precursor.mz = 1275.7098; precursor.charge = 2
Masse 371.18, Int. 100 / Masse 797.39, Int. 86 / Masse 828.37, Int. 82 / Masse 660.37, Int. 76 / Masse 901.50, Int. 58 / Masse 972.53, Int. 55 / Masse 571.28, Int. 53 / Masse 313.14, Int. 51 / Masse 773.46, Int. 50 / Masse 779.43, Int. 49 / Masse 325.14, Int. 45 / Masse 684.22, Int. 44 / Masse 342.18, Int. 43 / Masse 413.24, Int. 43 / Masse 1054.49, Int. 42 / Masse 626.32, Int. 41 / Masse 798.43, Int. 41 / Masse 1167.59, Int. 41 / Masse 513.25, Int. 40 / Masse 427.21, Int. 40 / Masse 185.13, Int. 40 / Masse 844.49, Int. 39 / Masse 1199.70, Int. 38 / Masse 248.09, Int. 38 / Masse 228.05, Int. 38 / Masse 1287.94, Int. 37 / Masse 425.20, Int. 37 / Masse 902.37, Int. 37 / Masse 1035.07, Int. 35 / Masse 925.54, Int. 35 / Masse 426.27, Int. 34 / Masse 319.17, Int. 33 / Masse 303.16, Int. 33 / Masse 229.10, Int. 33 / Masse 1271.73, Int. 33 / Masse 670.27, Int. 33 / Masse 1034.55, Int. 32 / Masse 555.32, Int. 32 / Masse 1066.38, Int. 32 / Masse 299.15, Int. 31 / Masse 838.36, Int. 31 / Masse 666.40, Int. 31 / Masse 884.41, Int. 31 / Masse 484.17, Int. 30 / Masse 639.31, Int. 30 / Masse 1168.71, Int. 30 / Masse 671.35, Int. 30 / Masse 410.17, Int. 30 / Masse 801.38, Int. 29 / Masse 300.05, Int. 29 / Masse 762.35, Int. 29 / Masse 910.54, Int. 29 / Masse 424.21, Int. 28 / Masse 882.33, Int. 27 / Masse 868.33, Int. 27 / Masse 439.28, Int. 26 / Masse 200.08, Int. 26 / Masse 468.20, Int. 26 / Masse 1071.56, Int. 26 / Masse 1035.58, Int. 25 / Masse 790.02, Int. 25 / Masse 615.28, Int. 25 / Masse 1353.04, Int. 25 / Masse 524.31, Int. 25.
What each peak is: 371.18 b4; 660.37 y6; 901.50 y9; 972.53 y10; 773.46 y7; 779.43 b8-17; 1054.49 b10; 1167.59 b11; 185.13 b2; 844.49 y8; 1199.70 y12; 248.09 y2; 228.05 a3; 902.37 y9 isotope; 925.54 b9; 319.17 y3; 484.17 b5; 1168.71 b11 isotope; 1071.56 y11; 790.02 b15^2+
Proposed peptides:
1) AIADLPSKEELLAQVAGAINNIATK 99%
Chemical formula: C112H192N30O37 | Monoisotopic mass: 2549.4065 Da | Explained intensity: 36% | Cleavages seen: 15 of 24 | Order not shown by the fragments: A1-I2, A3-D4, P6-E9, L12-A13, N20-I22, T24-K25

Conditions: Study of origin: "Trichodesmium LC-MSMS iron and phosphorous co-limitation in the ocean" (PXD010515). The sample was sourced from Trichodesmium erythraeum IMS101. The peptides come from proteins digested with trypsin. Measurements were performed with Orbitrap Fusion as the instrument. Fragment tolerance: 0.5 m/z.